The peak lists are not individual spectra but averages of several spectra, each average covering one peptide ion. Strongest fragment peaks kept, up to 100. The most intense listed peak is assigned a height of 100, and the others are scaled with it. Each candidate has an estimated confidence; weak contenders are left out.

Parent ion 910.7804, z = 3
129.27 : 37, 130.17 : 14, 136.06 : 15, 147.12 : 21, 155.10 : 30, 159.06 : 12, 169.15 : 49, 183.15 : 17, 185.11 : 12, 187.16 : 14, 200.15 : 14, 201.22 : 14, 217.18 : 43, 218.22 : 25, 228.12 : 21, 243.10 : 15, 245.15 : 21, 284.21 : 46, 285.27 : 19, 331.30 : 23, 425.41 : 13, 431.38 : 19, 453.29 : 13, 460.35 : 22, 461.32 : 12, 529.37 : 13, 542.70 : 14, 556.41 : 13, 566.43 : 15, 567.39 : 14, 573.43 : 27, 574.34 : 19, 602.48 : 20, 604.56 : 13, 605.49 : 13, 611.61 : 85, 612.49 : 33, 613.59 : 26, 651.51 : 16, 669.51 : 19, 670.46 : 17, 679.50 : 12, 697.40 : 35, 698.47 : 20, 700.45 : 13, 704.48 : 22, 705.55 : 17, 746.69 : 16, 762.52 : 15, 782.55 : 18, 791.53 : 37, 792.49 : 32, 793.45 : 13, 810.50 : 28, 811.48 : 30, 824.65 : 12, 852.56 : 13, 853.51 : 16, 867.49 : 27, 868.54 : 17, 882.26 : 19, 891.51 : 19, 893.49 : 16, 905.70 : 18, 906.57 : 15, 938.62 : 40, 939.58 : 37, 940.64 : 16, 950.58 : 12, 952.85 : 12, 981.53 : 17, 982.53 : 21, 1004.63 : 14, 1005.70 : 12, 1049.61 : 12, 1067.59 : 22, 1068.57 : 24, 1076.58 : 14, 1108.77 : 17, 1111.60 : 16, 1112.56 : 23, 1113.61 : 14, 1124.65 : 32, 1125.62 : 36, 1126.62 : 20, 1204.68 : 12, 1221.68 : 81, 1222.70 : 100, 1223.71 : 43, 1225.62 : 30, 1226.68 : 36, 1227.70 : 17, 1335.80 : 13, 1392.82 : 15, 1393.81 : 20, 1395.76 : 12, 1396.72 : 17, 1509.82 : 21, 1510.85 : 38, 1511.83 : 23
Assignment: LMEGEHIGPFNLGNPGEFSMLELAK
Estimated probability: 0.99
Mods: none
Molecular formula: C122H188N30O37S2
Calculated mass: 2729.3193 Da
Explained intensity: 36%
Bonds covered: 19 of 24
Residues whose order the peaks leave open: L1-M2, E3-G4, E5-H6, I7-G8, P9-F10
Fragment matches: 129.27 -> y1-H2O | 147.12 -> y1 | 217.18 -> a2 | 218.22 -> y2 | 245.15 -> b2 | 331.30 -> y3 | 431.38 -> b4 | 460.35 -> y4 | 556.41 -> y5-NH3 or b10 2+ | 573.43 -> y5 | 611.61 -> y11 2+ | 697.40 -> b6 | 704.48 -> y6 | 791.53 -> y7 | 810.50 -> b7 or y15 2+ | 867.49 -> b8 | 868.54 -> b8 13C | 938.62 -> y8 | 1049.61 -> y9-H2O | 1067.59 -> y9 | 1111.60 -> b10 | 1124.65 -> y10 | 1204.68 -> y11-NH3 | 1221.68 -> y11 | 1225.62 -> b11 | 1335.80 -> y12 | 1392.82 -> y13 | 1395.76 -> b13 | 1509.82 -> b14

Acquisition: Sample organism: Zea mays. MS/MS fragmentation: HCD. Low-resolution MS/MS; allow 0.5 m/z on fragment masses.